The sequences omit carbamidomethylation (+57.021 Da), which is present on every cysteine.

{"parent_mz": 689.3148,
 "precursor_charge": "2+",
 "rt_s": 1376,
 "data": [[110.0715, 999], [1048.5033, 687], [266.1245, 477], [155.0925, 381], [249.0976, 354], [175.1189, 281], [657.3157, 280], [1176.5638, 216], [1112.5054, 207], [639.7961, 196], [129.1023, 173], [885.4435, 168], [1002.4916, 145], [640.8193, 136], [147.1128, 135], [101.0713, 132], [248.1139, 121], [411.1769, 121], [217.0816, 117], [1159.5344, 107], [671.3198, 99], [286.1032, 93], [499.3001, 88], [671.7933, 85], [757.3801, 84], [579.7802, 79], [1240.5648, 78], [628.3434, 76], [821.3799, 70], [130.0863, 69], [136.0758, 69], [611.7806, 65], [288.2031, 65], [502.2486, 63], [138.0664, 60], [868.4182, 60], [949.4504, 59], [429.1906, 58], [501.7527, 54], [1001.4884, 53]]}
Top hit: HQYQEEM(ox)IQR
Assignment confidence: confident
Elemental formula: C57H88N18O20S | Intensity explained: 68% | Cleavages seen: 5 of 9 | Source protein: OTU domain-containing protein 7B (OTUD7B, Q6GQQ9) | Position in protein: 621-630 | Taxon: Homo sapiens | Observed mass: 1376.615 Da
Ions assigned:
101.0713  immonium Q
110.0715  immonium H
136.0758  immonium Y
175.1189  y1
248.1139  b2-H2O
249.0976  b2-NH3
266.1245  b2
411.1769  b3-H2O
429.1906  b3
499.3001  y4-CH4SO
611.7806  y9-H2O²⁺
628.3434  y5-CH4SO
657.3157  p-CH4SO²⁺
757.3801  y6-CH4SO
821.3799  y6
885.4435  y7-CH4SO
949.4504  y7
1048.5033  y8-CH4SO
1112.5054  y8
1176.5638  y9-CH4SO
1240.5648  y9

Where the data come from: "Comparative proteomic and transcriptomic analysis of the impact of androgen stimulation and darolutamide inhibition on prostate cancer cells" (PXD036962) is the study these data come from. Sample species: Homo sapiens. Conditions of this sample: strain: VCaP; material: prostate cancer cell line. The peptides come from proteins digested with trypsin. Fragmentation: HCD; instrument: Q Exactive Plus.